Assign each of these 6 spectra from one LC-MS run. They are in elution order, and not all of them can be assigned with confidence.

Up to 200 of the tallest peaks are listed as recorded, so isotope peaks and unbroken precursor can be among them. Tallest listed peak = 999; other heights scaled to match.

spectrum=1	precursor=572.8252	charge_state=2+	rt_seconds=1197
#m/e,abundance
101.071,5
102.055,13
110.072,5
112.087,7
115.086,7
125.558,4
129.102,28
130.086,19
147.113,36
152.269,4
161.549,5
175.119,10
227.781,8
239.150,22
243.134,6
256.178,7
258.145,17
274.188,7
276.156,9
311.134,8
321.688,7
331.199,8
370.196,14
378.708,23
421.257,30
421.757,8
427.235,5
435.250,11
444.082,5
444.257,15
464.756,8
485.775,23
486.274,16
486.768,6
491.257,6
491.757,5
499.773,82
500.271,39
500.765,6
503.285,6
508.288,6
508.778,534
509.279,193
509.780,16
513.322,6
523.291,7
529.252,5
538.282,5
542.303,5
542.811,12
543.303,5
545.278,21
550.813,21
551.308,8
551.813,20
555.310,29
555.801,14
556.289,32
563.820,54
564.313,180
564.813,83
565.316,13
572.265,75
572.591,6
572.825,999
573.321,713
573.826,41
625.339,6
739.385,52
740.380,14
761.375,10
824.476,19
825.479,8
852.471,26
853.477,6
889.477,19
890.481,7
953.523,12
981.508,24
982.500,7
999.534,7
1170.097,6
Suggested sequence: VRTRENLEK 95%
Explained peaks: 102.055 -> imm. E | 112.087 -> imm. R-NH3 | 129.102 -> y1-H2O | 130.086 -> y1-NH3 | 147.113 -> y1 | 239.150 -> b2-NH3 | 243.134 -> internal LE | 256.178 -> b2 | 258.145 -> y2-H2O | 276.156 -> y2 | 321.688 -> b5++ | 370.196 -> b6-NH3++ | 378.708 -> b6++ | 435.250 -> b7++ | 491.257 -> b8-NH3++ | 491.757 -> b8-NH3++ isotope | 499.773 -> b8++ | 500.271 -> b8++ isotope | 503.285 -> y4 | 513.322 -> b4 | 523.291 -> y8++ | 543.303 -> internal RTRE | 563.820 -> prec-H2O++ | 564.313 -> prec-NH3++ | 564.813 -> prec-NH3++ isotope | 565.316 -> prec-NH3++ 2nd isotope | 572.825 -> prec++ | 625.339 -> b5-NH3 | 739.385 -> b6-NH3 | 852.471 -> b7-NH3 | 853.477 -> b7-NH3 isotope | 889.477 -> y7 | 890.481 -> y7 isotope | 981.508 -> b8-NH3

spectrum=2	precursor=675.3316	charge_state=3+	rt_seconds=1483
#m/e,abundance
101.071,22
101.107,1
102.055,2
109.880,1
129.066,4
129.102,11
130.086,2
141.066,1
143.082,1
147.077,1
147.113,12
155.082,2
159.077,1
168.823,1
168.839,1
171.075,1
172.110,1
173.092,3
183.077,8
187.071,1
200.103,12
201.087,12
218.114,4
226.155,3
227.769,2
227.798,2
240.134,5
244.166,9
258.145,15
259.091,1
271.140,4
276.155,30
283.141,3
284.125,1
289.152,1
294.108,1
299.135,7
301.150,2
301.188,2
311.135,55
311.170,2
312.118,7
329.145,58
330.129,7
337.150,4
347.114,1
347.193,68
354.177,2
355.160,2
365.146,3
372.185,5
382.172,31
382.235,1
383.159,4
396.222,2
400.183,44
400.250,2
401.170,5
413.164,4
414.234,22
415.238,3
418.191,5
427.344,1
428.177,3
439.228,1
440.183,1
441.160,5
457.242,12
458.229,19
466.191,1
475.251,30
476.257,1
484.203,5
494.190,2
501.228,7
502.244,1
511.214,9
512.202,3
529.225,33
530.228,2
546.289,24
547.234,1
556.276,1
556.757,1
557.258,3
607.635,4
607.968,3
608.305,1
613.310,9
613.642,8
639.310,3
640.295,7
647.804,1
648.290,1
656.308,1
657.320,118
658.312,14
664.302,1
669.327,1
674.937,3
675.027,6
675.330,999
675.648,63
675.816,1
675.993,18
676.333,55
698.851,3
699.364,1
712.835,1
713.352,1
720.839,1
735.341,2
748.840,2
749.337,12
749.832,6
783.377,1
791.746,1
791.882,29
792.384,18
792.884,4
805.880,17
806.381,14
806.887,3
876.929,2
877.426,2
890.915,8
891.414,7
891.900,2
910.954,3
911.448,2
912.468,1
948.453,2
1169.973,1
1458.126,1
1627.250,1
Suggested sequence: no reliable match

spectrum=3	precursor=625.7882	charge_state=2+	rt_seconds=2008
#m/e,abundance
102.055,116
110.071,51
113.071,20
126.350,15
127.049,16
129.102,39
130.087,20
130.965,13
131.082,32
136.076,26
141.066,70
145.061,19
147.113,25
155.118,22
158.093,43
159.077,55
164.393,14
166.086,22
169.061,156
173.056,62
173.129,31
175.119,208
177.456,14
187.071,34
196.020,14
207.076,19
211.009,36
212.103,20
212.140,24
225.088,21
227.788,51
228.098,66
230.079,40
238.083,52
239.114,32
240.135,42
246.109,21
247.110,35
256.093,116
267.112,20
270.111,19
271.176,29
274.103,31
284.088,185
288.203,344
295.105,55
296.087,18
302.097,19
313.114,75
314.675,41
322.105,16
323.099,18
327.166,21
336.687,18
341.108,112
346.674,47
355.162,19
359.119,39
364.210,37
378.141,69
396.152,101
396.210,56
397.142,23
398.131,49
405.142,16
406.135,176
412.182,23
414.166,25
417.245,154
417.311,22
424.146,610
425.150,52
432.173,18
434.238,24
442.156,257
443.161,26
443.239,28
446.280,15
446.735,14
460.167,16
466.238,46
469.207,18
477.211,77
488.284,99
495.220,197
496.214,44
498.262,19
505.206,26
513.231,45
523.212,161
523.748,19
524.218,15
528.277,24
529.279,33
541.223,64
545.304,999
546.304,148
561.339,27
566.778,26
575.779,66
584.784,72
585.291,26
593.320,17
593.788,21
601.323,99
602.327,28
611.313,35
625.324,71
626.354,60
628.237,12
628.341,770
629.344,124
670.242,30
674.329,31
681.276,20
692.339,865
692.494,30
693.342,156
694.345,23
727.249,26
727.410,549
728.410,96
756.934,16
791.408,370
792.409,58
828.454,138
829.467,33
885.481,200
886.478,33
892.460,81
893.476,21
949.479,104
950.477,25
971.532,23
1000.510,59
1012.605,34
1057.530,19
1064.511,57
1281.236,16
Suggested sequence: unknown

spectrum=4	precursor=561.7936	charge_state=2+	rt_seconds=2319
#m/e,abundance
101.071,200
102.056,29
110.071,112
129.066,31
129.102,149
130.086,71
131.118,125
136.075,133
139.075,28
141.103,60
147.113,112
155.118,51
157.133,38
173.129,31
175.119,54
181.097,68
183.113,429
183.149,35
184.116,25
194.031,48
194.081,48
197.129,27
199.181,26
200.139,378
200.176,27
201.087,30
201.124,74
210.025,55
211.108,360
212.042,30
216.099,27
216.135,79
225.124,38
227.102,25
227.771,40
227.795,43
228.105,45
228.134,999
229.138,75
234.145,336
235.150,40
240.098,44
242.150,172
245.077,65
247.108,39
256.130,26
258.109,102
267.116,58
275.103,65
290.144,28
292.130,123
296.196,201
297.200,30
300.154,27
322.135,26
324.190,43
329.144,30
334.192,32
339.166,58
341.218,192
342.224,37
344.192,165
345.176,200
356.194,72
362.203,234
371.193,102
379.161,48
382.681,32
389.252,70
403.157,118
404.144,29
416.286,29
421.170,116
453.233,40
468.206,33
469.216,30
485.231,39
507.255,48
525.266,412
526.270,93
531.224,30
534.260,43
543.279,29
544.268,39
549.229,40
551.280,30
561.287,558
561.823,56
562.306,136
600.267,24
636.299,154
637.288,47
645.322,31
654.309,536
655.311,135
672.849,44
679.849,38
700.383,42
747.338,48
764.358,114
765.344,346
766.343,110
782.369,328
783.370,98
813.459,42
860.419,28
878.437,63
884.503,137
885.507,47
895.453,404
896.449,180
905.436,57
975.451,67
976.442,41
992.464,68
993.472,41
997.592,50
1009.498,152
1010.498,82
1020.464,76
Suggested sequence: unidentified

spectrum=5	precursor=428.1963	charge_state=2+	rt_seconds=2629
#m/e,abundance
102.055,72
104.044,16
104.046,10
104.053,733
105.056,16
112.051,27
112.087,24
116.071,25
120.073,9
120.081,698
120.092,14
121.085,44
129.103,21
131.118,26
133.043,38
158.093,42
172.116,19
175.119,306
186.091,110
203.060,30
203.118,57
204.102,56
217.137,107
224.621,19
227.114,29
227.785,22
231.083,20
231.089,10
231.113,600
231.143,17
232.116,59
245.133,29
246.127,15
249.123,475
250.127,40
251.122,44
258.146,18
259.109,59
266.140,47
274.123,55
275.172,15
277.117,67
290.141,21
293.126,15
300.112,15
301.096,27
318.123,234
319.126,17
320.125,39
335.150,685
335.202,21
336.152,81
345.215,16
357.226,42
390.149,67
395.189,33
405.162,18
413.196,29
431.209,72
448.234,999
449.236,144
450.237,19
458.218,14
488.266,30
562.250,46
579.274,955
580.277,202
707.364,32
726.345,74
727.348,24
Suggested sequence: unidentified

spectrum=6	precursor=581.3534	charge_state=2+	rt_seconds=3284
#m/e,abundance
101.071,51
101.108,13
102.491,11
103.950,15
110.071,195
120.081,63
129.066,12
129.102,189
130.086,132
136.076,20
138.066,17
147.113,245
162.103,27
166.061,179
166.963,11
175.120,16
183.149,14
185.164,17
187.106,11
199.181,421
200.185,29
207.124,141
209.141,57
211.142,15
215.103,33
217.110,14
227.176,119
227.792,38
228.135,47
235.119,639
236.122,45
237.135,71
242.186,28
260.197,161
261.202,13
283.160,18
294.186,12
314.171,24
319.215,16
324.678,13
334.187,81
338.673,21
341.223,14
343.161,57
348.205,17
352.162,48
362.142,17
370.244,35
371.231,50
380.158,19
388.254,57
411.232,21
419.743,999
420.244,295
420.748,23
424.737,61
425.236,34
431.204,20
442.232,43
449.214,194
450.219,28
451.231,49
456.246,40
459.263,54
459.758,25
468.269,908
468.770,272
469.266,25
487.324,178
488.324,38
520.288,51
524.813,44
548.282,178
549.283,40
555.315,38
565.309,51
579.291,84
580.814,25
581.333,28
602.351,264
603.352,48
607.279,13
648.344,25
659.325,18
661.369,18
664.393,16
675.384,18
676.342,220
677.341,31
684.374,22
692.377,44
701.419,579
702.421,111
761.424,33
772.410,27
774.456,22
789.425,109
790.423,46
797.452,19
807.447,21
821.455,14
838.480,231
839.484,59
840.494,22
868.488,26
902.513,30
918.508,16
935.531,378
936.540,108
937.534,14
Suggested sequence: IYRLEVQLK 75%
Explained peaks: 101.071 -> imm. Q | 101.108 -> imm. K | 129.102 -> y1-H2O | 130.086 -> y1-NH3 | 136.076 -> imm. Y | 147.113 -> y1 | 242.186 -> y2-H2O | 260.197 -> y2 | 261.202 -> y2 isotope | 370.244 -> y3-H2O | 371.231 -> y3-NH3 | 388.254 -> y3 | 487.324 -> y4 | 488.324 -> y4 isotope | 524.813 -> y8++ | 675.384 -> b5 | 774.456 -> b6 | 902.513 -> b7

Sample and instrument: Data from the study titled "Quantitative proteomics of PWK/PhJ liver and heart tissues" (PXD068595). Source organism: Mus musculus. Study of the PWK/PhJ mouse as a model of diet-induced steatohepatitis with cardiac dysfunction. Male and female mice housed at thermoneutral or room temperature were fed chow or Western diet, and liver and heart tissues were profiled by label-free proteomics. Recorded for this sample: strain: PWK/PhJ; material: heart. Proteins were subjected to digestion with trypsin. Fragment spectra were generated by HCD and measured on Orbitrap Exploris 480.